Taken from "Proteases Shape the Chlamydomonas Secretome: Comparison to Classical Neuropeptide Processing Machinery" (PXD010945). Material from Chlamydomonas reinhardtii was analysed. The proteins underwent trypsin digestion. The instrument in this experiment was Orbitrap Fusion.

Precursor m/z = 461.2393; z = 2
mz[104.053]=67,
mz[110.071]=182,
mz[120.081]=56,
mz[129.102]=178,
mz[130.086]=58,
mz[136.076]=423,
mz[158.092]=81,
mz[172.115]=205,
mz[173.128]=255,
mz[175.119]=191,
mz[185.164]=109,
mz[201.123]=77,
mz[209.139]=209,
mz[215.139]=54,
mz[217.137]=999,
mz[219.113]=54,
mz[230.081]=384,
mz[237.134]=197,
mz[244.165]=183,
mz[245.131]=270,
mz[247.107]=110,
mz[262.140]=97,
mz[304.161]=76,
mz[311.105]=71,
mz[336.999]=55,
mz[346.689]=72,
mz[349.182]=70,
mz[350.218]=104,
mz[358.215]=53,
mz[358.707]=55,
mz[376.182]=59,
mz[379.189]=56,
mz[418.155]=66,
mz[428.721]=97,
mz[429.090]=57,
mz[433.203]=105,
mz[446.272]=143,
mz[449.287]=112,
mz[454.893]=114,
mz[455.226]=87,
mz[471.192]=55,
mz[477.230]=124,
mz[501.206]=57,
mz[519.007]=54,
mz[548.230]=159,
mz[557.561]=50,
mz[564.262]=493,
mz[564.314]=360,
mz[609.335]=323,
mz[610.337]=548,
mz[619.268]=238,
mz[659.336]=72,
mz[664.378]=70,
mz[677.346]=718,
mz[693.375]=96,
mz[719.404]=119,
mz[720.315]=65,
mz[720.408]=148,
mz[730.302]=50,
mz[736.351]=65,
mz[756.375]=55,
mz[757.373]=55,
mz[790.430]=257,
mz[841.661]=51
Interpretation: MLLSTNDK (0.99)
Mods: none
Chemical formula: C38H68N10O14S
Calculated monoisotopic mass: 920.4637 Da
Intensity explained: 35%
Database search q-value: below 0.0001
From protein: Serine/threonine-protein phosphatase 2A 55 kDa regulatory subunit B (CHLRE_01g055420v5, A8JCR1)
Location: 121-128
Taxon: Chlamydomonas reinhardtii
Order taken from the database: D7-K8
Identified fragments: [(104.053, "imm(M)"), (129.102, "y1-H2O"), (130.086, "y1-NH3"), (217.137, "a2"), (245.131, "b2"), (262.140, "y2"), (358.215, "b3"), (376.182, "y3"), (418.155, "internal STND"), (477.230, "y4"), (564.262, "y5"), (659.336, "y6-H2O"), (677.346, "y6"), (790.430, "y7")]